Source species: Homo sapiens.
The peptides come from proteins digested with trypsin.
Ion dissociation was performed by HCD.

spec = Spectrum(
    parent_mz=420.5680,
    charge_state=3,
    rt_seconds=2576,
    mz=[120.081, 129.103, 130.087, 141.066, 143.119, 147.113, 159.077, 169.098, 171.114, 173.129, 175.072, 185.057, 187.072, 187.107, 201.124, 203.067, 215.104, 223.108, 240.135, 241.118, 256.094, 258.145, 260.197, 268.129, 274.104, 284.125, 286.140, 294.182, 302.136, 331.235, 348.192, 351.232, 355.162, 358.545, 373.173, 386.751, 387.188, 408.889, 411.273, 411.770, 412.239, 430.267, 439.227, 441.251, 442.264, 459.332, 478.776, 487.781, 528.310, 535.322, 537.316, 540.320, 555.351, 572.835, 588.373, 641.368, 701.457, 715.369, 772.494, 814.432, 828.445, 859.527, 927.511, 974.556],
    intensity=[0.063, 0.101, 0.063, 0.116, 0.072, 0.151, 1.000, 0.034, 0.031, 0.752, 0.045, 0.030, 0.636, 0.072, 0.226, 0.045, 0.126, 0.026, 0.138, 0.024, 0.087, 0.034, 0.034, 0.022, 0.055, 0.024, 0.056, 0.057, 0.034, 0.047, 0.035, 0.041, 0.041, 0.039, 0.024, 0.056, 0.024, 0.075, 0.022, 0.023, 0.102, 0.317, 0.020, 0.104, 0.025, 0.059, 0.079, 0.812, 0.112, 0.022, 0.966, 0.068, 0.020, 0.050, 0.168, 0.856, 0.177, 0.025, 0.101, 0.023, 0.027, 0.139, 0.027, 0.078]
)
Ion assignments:
- y1 +K, 147.113
- y2 +L, 260.197
- y3 +A, 331.235
- y4 +K, 459.332
- y5 +E, 588.373
- y6 +I, 701.457
- y6^2+, 351.232
- y7 +A, 772.494
- y7^2+, 386.751
- y8 +S, 859.527
- y8^2+, 430.267
- y9 +D, 974.556
- y9^2+, 487.781
- y10^2+ +V, 537.316
- y10^3+, 358.545
- y11^2+ +A, 572.835
- b2 +DA, 187.072
- b3 +V, 286.140
- y1-H2O, 129.103
- y1-NH3, 130.087
- y9-H2O^2+, 478.776
- y10-H2O^2+, 528.310
- b3-H2O, 268.129
- a2, 159.077
- a3, 258.145
- AV-CO internal, 143.119
- AV internal, 171.114
- DS-CO internal, 175.072
- DS-H2O internal, 185.057
- VD-CO internal, 187.107
- DS internal, 203.067
- VD internal, 215.104
- DSA-H2O internal, 256.094
- DSA internal, 274.104
- VDS-H2O internal, 284.125
- VDS internal, 302.136
- AVDS internal, 373.173
- DSAI internal, 387.188
- AIEK internal, 442.264
Candidate: DAVDSAIEKALK
Match confidence: 0.99
Modified residues: none
Formula: C54H94N14O20
Precursor mass error: +4.2 ppm
From protein: Stromelysin-2 (MMP10, P09238)
Position in protein: 127-138
Measured neutral mass: 1258.682 Da
Order not fixed by the main ion series: none